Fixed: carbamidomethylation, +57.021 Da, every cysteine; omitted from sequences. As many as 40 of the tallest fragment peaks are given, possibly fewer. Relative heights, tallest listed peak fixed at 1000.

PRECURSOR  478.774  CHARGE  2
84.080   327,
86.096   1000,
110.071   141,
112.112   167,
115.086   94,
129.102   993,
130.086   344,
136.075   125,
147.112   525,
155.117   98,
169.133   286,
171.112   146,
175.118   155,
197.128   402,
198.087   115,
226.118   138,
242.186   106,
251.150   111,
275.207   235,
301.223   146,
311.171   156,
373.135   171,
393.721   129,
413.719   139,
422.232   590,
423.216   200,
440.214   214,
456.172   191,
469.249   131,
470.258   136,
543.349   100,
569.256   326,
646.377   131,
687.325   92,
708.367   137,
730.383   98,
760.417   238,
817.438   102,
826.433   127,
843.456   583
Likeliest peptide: unknown
Neutral mass: 955.533 Da

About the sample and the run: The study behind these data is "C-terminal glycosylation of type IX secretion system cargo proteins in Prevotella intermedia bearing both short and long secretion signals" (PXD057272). The sample material stems from Prevotella intermedia ATCC 25611 = DSM 20706. Experimental condition: strain: ATCC 25611; medium: brain-heart infusion and tryptic soy broth with hemin, vitamin K and cysteine; time: 24 h growth. Digestion of the proteins employed trypsin. The instrument was Orbitrap Fusion Lumos.